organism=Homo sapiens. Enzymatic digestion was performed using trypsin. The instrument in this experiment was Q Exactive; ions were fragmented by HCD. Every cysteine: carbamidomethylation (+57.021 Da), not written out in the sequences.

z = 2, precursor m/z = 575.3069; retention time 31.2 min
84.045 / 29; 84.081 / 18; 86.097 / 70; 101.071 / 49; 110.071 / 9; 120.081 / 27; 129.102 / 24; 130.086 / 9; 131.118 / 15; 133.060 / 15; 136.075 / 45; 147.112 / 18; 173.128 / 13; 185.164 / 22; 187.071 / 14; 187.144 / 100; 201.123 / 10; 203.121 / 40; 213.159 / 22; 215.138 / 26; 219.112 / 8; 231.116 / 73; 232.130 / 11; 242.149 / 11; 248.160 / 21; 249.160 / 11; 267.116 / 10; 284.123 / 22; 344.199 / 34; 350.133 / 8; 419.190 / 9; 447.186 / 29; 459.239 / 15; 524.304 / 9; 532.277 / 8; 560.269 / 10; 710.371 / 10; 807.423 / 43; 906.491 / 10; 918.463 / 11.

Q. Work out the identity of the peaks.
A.
| m/z | ion |
|---|---|
| 147.112 | y1 |
| 248.160 | y2 |
| 524.304 | y4 |
| 710.371 | y6 |
| 807.423 | y7 |
| 215.138 | b2 |
| 129.102 | y1-H2O |
| 130.086 | y1-NH3 |
| 918.463 | y8-NH3 |
| 459.239 | y8-H2O++ |
| 187.144 | a2 |
| 187.071 | internal GE |
| 242.149 | internal LQ |
| 284.123 | internal PGE |
| 350.133 | internal GEY |
| 447.186 | internal PGEY |
| 560.269 | internal PGEYI |
| 84.045 | imm E-H2O |
| 84.081 | imm K-NH3 |
| 86.097 | imm L/I |
| 101.071 | imm Q |
| 136.075 | imm Y |

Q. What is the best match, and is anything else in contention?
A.
  TLQPGEYITK, probability 0.90

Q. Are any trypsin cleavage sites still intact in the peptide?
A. None present.

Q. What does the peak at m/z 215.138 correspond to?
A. m/z 215.138 is identified as b2, representing the first 2 residues (TL), charge 1+.

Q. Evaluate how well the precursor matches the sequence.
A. Calculation gives m/z 575.3111, hence an error of -7.4 ppm.